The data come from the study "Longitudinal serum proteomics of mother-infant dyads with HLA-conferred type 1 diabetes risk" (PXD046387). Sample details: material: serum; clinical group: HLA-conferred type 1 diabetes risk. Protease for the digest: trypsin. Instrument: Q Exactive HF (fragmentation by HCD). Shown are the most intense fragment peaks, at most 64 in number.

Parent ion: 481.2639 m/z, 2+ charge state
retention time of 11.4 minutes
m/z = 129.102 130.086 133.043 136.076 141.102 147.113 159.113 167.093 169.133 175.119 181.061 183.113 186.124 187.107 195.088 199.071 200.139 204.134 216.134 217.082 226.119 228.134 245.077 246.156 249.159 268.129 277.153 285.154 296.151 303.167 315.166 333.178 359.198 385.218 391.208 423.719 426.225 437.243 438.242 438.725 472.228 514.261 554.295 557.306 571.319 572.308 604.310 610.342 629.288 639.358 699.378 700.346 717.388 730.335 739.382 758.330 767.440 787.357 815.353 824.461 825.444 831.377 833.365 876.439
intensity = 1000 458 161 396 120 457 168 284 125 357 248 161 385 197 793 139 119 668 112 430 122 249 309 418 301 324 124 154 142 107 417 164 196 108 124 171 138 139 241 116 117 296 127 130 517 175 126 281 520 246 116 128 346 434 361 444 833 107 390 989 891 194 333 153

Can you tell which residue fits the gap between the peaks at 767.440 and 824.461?
The difference is 57.021, which corresponds to glycine (G), residue mass 57.021.

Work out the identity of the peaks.
y1 +R at 175.119; y2 +A at 246.156; y5 +PVE at 571.319; y7 +PV at 767.440; y8 +G at 824.461; b2 +HG at 195.088; b4 +PV at 391.208; y5-NH3 at 554.295; a2 at 167.093

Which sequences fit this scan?
- HGPVPVEAR	high, 99%

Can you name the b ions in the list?
b2 and b4.

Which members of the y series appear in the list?
y1, y2, y5, y7 and y8.

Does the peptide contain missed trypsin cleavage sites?
It has none.